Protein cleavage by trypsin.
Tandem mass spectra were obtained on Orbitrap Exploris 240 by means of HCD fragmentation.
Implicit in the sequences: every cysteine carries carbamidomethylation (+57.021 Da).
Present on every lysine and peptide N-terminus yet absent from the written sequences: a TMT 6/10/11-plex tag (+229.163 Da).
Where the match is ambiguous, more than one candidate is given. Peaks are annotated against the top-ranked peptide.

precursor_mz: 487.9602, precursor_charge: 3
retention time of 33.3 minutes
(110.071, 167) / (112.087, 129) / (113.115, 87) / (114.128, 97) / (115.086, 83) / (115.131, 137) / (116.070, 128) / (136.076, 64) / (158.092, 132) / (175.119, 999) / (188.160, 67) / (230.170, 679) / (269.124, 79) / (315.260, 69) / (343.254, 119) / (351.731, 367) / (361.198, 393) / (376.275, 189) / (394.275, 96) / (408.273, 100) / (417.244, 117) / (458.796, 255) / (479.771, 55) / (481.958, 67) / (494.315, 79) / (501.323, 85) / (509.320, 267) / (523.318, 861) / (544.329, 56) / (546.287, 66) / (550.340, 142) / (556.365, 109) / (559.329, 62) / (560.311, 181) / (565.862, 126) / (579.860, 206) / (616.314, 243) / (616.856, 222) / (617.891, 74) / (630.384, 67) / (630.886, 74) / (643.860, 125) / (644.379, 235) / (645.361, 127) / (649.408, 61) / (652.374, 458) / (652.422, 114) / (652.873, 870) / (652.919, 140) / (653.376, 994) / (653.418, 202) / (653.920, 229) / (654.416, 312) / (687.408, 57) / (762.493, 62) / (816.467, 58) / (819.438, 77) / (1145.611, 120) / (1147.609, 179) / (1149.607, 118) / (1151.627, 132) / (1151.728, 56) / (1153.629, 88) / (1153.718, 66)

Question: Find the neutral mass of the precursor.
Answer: 1460.859 Da, calculated as (m/z − 1.00728) × 3.

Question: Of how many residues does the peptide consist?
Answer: The peptide has 8 residues.

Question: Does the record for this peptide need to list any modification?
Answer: No, none.

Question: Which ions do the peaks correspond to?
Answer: 112.087 is imm. R-NH3, 158.092 is y1-NH3, 175.119 is y1, 230.170 is cleaved tag, 315.260 is a1, 343.254 is b1, 394.275 is b3²⁺, 417.244 is y3, 458.796 is b4²⁺, 481.958 is p-H2O³⁺, 523.318 is b5²⁺, 546.287 is y4, 560.311 is y7²⁺, 579.860 is b6²⁺, 644.379 is b7²⁺

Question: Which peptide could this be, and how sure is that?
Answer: LSKEEIER
How sure: 99%

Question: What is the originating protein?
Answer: Heat shock 70 kDa protein 1-like (Hspa1l, P16627), residues 512 to 519 (not unique: other genes encoding it, 9).

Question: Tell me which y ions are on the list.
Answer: y1, y3, y4 and y7.